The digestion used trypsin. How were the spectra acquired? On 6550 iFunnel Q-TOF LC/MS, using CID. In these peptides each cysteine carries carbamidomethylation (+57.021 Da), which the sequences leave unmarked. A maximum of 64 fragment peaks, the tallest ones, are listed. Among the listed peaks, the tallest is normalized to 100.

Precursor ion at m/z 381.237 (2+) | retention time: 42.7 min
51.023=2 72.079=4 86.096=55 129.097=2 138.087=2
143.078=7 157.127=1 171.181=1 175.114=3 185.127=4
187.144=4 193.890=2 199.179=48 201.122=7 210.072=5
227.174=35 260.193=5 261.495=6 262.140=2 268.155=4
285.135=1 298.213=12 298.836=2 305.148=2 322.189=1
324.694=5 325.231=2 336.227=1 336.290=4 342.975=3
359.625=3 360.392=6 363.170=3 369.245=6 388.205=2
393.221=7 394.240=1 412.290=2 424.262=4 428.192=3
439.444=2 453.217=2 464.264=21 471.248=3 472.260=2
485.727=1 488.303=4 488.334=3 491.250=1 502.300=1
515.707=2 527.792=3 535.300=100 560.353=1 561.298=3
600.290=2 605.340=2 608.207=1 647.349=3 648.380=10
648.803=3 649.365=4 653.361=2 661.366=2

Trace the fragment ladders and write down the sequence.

The precursor sits at m/z 381.237 with charge 2+, so the neutral mass is 760.459 Da.

y series, reading in from the C-terminus, initial value water plus a proton (19.018):
y2 322.189: +303.171 = possibly F + R
y3 393.221: +71.032 = A
y4 464.264: +71.043 = A
y5 535.300: +71.036 = A
y6 648.380: +113.080 = L/I
MH+ minus the last y ion: 113.09 = L/I

Reading from the N-terminal end, the b series starts at a proton (1.007):
b2 227.174: +226.167 = tentatively L/I + L/I
b3 298.213: +71.039 = A
b4 369.245: +71.032 = A
Final b -> MH+ less water: 374.21 = unidentified residues

Result: LLAAA[303.171 Da], incomplete where a mass is shown. I and L are not distinguished.

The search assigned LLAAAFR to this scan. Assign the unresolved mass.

The gap of 303.171 is FR, calculated 303.170.
Peptide mass: 760.460 Da (calculated).

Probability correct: 95%
Fragment assignments: 322.189 = y(2) +FR, 393.221 = y(3) +A, 464.264 = y(4) +A, 535.300 = y(5) +A, 268.155 = y(5)++, 648.380 = y(6) +L, 324.694 = y(6)++, 227.174 = b(2) +LL, 298.213 = b(3) +A, 369.245 = b(4) +A, 199.179 = a(2), 185.127 = internal LA, 86.096 = immonium L/I